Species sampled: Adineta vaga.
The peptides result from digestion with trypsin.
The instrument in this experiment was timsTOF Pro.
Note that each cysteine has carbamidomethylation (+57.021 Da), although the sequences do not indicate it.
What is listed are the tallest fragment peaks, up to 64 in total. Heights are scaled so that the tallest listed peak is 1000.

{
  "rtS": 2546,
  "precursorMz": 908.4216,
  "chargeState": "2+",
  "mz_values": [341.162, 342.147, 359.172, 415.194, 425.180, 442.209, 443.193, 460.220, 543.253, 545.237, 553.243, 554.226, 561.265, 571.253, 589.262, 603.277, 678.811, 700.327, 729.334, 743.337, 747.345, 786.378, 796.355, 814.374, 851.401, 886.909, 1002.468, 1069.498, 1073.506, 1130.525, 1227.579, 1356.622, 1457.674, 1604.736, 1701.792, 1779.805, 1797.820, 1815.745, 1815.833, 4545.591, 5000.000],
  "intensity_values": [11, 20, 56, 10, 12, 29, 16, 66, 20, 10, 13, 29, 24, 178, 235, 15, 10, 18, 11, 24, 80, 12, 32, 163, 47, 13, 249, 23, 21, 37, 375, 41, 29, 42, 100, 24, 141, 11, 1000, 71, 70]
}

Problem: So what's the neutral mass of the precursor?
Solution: With 1.00728 as the proton mass, (m/z − 1.00728) × 2 = 1814.829 Da.

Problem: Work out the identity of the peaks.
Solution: 341.16 b3-18; 342.15 b3-17; 359.17 b3; 442.21 b4-18; 443.19 b4-17; 460.22 b4; 561.27 a5; 571.25 b5-18; 589.26 b5; 678.81 y13(2+); 729.33 y14(2+); 743.34 b7; 747.35 y6; 786.38 a8; 796.36 b8-18; 814.37 b8; 851.40 y16(2+); 1002.47 y9; 1069.50 b11; 1073.51 y10; 1130.53 y11; 1227.58 y12; 1356.62 y13; 1457.67 y14; 1604.74 y15; 1701.79 y16; 1815.83 precursor

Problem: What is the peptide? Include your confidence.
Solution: NPFTEPGAPGTPECVSR (99%)

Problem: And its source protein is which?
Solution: non-specific serine/threonine protein kinase (EDS130_LOCUS7710, A0A813X2V2, Adineta ricciae), residues 1854 to 1870 (shared; other genes: 14).